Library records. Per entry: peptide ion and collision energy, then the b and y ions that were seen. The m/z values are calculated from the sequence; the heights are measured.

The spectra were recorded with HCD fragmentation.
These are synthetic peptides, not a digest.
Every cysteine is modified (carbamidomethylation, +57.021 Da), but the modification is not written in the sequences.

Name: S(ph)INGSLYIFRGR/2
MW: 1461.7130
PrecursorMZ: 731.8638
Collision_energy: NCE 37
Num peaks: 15
175.119 23 y1
232.140 16 y2
388.242 4 y3
406.232 9 y6++
462.774 10 y7++
506.290 8 y8++
534.801 25 y9++
535.310 18 y4
591.823 44 y10++
648.365 100 y11++
811.457 18 y6
924.541 9 y7
1011.573 4 y8
1068.595 15 y9
1182.638 8 y10

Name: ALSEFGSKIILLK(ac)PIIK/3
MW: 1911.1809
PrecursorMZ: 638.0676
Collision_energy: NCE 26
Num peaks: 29
147.113 4 y1
185.128 15 b2
260.197 5 y2
272.160 4 b3
377.265 4 y6++
401.203 2 b4
410.714 3 b8++
433.807 8 y7++
467.256 2 b9++
470.334 15 y4
490.349 2 y8++
523.798 2 b10++
548.271 2 b5
640.439 19 y5
654.455 2 y11++
682.966 11 y12++
692.325 2 b7
753.523 25 y6
756.500 31 y13++
820.420 8 b8
821.021 13 y14++
864.537 100 y15++
866.607 26 y7
921.079 2 y16++
933.504 16 b9
979.691 10 y8
1046.588 10 b10
1092.776 4 y9
1159.672 4 b11

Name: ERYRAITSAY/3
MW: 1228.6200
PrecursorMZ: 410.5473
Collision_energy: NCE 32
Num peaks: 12
182.081 100 y1
253.118 4 y2
286.151 4 b2
303.161 11 b4++
338.680 9 b5++
395.222 6 b6++
445.746 17 b7++
489.262 87 b8++
524.780 25 b9++
605.315 1 b4
890.484 2 b7
977.516 7 b8

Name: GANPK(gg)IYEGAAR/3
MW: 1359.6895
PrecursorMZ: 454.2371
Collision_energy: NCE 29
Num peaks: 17
129.066 23 b2
175.119 27 y1
243.109 10 b3
246.156 10 y2
317.193 6 y3
333.664 3 y6++
340.162 4 b4
374.215 100 y4
503.257 78 y5
511.275 6 y8++
559.801 100 y9++
582.299 14 b5
616.823 5 y10++
666.321 83 y6
695.383 10 b6
779.405 42 y7
1021.543 11 y8

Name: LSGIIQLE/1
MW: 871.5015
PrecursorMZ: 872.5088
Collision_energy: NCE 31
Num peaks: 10
148.060 22 y1
201.123 8 b2
258.145 52 b3
261.145 15 y2
371.229 100 b4
389.203 21 y3
484.313 35 b5
502.287 7 y4
612.372 42 b6
725.456 9 b7

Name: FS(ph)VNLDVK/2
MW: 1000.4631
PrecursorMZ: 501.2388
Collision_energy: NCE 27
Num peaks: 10
147.113 27 y1
246.181 100 y2
315.074 13 b2
361.208 13 y3
474.292 10 y4
528.185 1 b4
588.335 44 y5
687.404 28 y6
756.296 3 b6
854.402 21 y7

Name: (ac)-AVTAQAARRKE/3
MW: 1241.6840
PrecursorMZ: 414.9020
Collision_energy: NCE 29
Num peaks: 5
213.123 3 b2
429.749 5 y7++
465.267 29 y8++
515.791 100 y9++
565.325 28 y10++

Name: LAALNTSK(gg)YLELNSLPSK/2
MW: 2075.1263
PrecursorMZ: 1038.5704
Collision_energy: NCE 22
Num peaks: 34
147.113 2 y1
185.128 4 b2
234.145 2 y2
256.166 14 b3
331.198 100 y3
369.250 4 b4
444.282 10 y4
483.293 8 b5
531.314 9 y5
584.340 6 b6
645.357 17 y6
671.372 3 b7
758.441 14 y7
797.428 3 y13++
816.933 2 b14++
854.449 20 y14++
887.483 18 y8
910.991 14 y15++
913.510 15 b8
946.510 23 y16++
982.028 25 y17++
1000.567 17 y9
1076.573 9 b9
1163.631 24 y10
1189.658 12 b10
1318.700 8 b11
1405.769 9 y11
1431.784 8 b12
1492.801 12 y12
1545.827 5 b13
1593.848 8 y13
1632.859 3 b14
1707.891 9 y14
1745.943 16 b15

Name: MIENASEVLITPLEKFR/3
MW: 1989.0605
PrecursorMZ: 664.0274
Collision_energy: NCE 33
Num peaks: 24
175.119 6 y1
245.132 24 b2
374.174 6 b3
395.235 24 y6++
445.758 14 y7++
450.282 18 y3
559.254 9 b5
579.325 10 y4
608.377 5 y10++
692.409 11 y5
716.414 7 y12++
751.932 6 y13++
775.329 7 b7
789.462 100 y6
808.954 4 y14++
873.475 15 y15++
874.398 14 b8
890.509 85 y7
987.482 7 b9
1003.594 52 y8
1116.678 37 y9
1215.746 10 y10
1344.789 7 y11
1431.821 6 y12

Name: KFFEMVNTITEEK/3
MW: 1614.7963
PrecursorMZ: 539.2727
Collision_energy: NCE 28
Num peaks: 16
147.113 8 y1
276.155 18 y2
310.169 3 y5++
360.692 2 y6++
405.198 8 y3
423.239 4 b3
506.246 100 y4
552.282 36 b4
619.330 43 y5
683.322 97 b5
720.377 41 y6
782.391 34 b6
834.420 57 y7
896.433 19 b7
933.489 3 y8
997.481 12 b8

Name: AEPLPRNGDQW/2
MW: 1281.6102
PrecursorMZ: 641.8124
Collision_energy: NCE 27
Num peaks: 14
201.087 18 b2
205.097 9 y1
298.140 9 b3
333.156 3 y2
411.224 3 b4
436.704 10 y7++
493.246 2 y8++
541.773 100 y9++
775.348 1 y6
872.401 89 y7
950.469 4 b9
985.485 6 y8
1078.528 8 b10
1082.538 48 y9

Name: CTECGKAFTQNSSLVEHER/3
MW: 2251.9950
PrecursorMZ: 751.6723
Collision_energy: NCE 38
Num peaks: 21
175.119 52 y1
262.086 39 b2
304.162 30 y2
335.169 5 y5++
391.128 21 b3
435.227 4 y7++
441.220 67 y3
528.218 17 b9++
551.159 9 b4
570.263 72 y4
669.331 100 y5
782.416 52 y6
807.312 17 b7
869.448 79 y7
954.381 15 b8
956.480 76 y8
1070.522 59 y9
1198.581 16 y10
1299.629 18 y11
1446.697 11 y12
1517.734 6 y13